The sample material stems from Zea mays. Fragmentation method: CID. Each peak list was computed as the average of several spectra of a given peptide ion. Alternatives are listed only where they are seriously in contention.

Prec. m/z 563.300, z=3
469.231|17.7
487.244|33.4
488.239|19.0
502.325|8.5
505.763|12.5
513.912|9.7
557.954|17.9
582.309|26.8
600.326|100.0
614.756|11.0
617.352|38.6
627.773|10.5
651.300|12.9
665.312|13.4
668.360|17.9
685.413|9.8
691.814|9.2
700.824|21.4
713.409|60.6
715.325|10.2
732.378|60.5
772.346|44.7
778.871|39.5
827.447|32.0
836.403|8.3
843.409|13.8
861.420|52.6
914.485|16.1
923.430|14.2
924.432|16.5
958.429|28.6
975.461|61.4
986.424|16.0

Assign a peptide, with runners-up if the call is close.
1. KGTAELLNEDDLNKK (99%)

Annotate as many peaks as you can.
y4 502.325, y5 +D 617.352, y6 +D 732.378, y7 +E 861.420, y8 +N 975.461, b5 487.244, b6 +L 600.326, b7 +L 713.409, b8 +N 827.447, y7-H2O 843.409, y8-NH3 958.429, b5-H2O 469.231, a7 685.413, b5 M+1 488.239

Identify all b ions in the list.
b5, b6, b7 and b8.

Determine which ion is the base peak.
Ion: b6. m/z: 600.326. Corresponds to the first 6 residues (KGTAEL), charge 1+.

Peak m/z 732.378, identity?
At m/z 732.378: y6, corresponding to the last 6 residues (DDLNKK), charge 1+.